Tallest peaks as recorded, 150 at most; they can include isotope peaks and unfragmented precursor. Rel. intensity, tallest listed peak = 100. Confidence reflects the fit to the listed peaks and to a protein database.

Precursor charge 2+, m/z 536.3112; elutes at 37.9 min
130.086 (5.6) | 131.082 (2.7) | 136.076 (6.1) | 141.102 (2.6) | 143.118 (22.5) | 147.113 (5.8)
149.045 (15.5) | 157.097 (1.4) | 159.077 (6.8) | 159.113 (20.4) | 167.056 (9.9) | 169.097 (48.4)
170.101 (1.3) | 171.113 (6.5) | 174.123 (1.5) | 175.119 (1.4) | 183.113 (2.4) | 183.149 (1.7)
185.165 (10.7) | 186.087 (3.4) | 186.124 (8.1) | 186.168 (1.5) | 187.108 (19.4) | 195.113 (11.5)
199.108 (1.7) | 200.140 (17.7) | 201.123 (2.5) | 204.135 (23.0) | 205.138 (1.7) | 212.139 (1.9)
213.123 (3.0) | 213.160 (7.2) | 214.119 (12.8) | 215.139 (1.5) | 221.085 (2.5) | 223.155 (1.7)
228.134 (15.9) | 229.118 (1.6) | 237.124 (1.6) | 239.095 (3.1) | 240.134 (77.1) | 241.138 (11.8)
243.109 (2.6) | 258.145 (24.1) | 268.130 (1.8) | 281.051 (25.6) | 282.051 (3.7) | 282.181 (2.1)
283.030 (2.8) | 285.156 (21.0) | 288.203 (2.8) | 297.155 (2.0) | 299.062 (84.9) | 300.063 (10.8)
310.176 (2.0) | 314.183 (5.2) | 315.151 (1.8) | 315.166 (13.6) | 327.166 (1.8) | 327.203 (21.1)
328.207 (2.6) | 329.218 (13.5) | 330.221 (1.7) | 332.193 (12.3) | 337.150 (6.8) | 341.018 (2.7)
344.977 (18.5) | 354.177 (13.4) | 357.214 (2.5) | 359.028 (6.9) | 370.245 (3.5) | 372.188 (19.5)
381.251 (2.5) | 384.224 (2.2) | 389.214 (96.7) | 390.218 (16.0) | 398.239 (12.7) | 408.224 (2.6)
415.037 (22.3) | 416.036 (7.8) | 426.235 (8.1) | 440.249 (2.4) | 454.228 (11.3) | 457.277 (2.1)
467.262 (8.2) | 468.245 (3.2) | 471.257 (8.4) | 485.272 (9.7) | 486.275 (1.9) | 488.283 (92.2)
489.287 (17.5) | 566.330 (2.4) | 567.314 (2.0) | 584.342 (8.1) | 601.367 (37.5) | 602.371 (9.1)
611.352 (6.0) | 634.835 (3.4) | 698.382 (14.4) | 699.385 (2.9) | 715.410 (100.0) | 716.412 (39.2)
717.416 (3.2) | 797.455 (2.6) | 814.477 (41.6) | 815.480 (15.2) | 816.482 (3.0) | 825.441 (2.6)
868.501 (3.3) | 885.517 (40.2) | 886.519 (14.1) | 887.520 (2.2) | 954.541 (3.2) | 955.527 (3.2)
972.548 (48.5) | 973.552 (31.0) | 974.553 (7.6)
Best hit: VSAVNIVGQGK, 0.99
Mods: none; Theoretical neutral mass: 1070.6084 Da; Precursor mass error: -0.5 ppm; Intensity explained: 77%; Bond coverage: 10 of 10; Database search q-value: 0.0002; Observed mass: 1070.608 Da
Annotated peaks: 130.086 y1-NH3, 131.082 internal SA-CO, 143.118 internal AV-CO, 147.113 y1, 157.097 internal VG, 159.077 internal SA, 159.113 a2, 169.097 b2-H2O, 170.101 b2-H2O isotope, 171.113 internal AV, 185.165 internal IV-CO, 186.087 internal GQ, 186.124 y2-H2O, 186.168 internal IV-CO isotope, 187.108 b2, 200.140 internal NI-CO, 204.135 y2, 205.138 y2 isotope, 213.160 internal IV, 214.119 internal VN, 228.134 internal NI, 240.134 b3-H2O, 241.138 b3-H2O isotope, 243.109 internal GQG, 258.145 b3, 285.156 internal AVN, 314.183 y3-H2O, 315.166 y3-NH3, 327.203 internal VNI, 328.207 internal VNI isotope, 329.218 a4, 330.221 a4 isotope, 332.193 y3, 357.214 b4, 372.188 y4-NH3, 384.224 internal NIVG, 389.214 y4, 390.218 y4 isotope, 398.239 internal AVNI, 454.228 b5-NH3, 471.257 b5, 488.283 y5, 489.287 y5 isotope, 566.330 b6-H2O, 567.314 b6-NH3, 584.342 b6, 601.367 y6, 602.371 y6 isotope, 698.382 y7-NH3, 699.385 y7-NH3 isotope, 715.410 y7, 716.412 y7 isotope, 717.416 y7 2nd isotope, 797.455 y8-NH3, 814.477 y8, 815.480 y8 isotope, 816.482 y8 2nd isotope, 885.517 y9, 886.519 y9 isotope, 887.520 y9 2nd isotope, 954.541 y10-H2O, 955.527 y10-NH3, 972.548 y10, 973.552 y10 isotope, 974.553 y10 2nd isotope

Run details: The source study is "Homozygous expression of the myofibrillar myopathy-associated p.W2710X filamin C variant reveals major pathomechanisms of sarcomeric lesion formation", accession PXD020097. The sample material stems from Mus musculus. Sample details: material: soleus muscle fiber sarcoplasm, laser-microdissected; extract: tryptic digest. Digestion was done with trypsin. The mass spectrometer was Q Exactive.